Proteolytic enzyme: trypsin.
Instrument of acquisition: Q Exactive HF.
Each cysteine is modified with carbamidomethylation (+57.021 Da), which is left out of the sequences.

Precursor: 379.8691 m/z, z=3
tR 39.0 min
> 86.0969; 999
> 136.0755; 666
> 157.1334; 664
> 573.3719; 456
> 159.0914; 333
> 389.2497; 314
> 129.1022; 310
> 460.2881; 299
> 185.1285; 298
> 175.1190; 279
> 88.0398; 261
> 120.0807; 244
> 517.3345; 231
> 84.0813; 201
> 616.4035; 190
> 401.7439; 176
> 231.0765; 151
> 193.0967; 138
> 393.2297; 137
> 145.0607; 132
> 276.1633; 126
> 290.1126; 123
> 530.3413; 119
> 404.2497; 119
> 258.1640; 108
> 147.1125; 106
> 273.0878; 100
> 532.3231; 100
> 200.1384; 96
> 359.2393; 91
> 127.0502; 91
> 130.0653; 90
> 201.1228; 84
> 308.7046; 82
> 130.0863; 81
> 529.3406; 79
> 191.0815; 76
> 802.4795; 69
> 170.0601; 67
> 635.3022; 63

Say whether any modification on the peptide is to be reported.
No modifications to list.

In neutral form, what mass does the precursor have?
1136.585 Da, obtained as 3 × (m/z − 1.00728).

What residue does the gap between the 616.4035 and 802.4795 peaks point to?
Difference 186.0760, in line with tryptophan (W) (residue mass 186.0793).

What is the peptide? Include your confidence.
DGYWVLKEK (99%)

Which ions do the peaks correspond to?
ion	m/z
immonium K-NH3	84.0813
immonium L/I	86.0969
a1	88.0398
y1-H2O	129.1022
y1-NH3	130.0863
immonium Y	136.0755
a2	145.0607
y1	147.1125
immonium W	159.0914
y5++	308.7046
y6-NH3++	393.2297
y6++	401.7439
y3	404.2497
y4	517.3345
y5	616.4035
y6	802.4795

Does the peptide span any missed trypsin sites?
Uncut after K7; total 1.

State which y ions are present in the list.
y1, y3, y4, y5 and y6.